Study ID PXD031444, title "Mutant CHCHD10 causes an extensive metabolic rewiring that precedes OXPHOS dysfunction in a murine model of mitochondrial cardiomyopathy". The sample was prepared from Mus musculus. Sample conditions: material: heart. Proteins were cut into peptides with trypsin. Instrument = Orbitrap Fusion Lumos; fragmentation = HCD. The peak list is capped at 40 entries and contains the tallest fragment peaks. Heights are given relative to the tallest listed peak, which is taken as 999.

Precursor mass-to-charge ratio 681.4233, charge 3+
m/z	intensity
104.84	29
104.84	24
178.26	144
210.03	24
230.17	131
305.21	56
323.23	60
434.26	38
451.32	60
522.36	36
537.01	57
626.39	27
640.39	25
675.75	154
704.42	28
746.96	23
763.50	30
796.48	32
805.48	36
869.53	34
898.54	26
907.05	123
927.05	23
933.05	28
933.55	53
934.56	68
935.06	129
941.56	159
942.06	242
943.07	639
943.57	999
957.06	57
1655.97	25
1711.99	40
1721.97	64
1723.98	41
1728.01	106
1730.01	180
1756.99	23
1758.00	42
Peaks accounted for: 451.32 = y1, 522.36 = y2, 763.50 = y4, 537.01 = y8(3+), 434.26 = b1, 640.39 = b5(2+), 704.42 = b6(2+), 796.48 = b8(2+), 675.75 = prec-NH3(3+), 305.21 = tag ion
What it could be:
1. [TMTpro]-EK[TMTpro]RQEQIAK[TMTpro] (highly likely, 90%)
Molecular formula: C71[13C]21H159N19[15N]6O25
Calculated mass: 2041.2466 Da
Intensity explained: 13%
Organism: Mus musculus
Neutral mass: 2041.248 Da